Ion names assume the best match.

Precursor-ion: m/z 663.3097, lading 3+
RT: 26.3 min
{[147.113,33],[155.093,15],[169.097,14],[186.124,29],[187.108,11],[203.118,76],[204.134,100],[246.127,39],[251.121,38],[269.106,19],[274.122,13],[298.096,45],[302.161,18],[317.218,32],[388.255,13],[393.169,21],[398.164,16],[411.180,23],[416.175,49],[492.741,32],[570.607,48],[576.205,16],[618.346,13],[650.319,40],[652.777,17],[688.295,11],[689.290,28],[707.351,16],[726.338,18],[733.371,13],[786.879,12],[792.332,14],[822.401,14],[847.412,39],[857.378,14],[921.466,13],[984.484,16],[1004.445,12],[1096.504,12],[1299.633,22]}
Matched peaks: 147.113 y1 +K, 204.134 y2 +G, 317.218 y3 +L, 388.255 y4 +A, 618.346 y6 +ET, 733.371 y7 +D, 847.412 y8 +N, 492.741 y9++ +H, 1299.633 y12 +PAF, 650.319 y12++, 786.879 y14++ +C(+57.02)L, 570.607 y15+++ +H, 416.175 b3 +FMH, 576.205 b4 +C(+57.02), 689.290 b5 +L, 857.378 b7 +PA, 1004.445 b8 +F, 186.124 y2-H2O, 187.108 y2-NH3, 398.164 b3-H2O, 251.121 a2, 169.097 internal-PA, 246.127 internal-C(+57.02)L-CO, 269.106 internal-MH, 274.122 internal-C(+57.02)L, 298.096 internal-HC(+57.02), 411.180 internal-HC(+57.02)L
Peptide: FMHC(+57.02)LPAFHNDETALGK
Probability correct: 99%
Runners-up: nothing close
Mods: carbamidomethylation on C4 | Formula: C88H130N24O25S2 | Precursor error: -0.4 ppm | Cleavages seen: 13 of 16 | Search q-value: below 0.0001 | Neutral mass: 1986.907 Da

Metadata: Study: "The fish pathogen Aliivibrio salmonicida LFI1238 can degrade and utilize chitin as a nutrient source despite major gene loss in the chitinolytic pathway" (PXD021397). Taxon: Aliivibrio salmonicida LFI1238. Experimental condition: strain: LFI1238; medium: minimal medium with 1% beta-chitin as sole carbon source; time: mid-exponential phase. Digestion of the proteins employed trypsin. Precursors were fragmented using HCD; instrument: Q Exactive.